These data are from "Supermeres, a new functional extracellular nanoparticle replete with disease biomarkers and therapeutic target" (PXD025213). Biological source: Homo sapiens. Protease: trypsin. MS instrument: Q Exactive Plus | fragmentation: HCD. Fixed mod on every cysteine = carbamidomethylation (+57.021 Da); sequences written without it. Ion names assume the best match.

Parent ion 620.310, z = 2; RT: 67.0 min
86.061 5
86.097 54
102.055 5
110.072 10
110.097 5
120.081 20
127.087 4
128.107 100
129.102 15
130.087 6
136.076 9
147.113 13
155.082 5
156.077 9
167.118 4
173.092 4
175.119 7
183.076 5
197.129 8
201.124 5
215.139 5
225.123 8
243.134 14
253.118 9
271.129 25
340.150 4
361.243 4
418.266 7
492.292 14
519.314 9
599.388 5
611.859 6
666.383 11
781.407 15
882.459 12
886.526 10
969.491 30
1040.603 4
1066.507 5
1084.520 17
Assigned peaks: 86.097 -> immonium L/I, 120.081 -> immonium F, 128.107 -> a1, 129.102 -> y1-H2O, 130.087 -> y1-NH3, 147.113 -> y1, 197.129 -> int(TI-H2O), 215.139 -> int(TI), 243.134 -> a2, 253.118 -> b2-H2O, 271.129 -> b2, 340.150 -> b3-H2O, 361.243 -> y3, 418.266 -> y4, 519.314 -> y5, 666.383 -> y6, 781.407 -> y7, 882.459 -> y8, 969.491 -> y9, 1066.507 -> y10-H2O, 1084.520 -> y10
Possible sequences:
  (+42.01)-LDSTDFTGTIK	more likely than not, 75%
  something else	less likely, 25%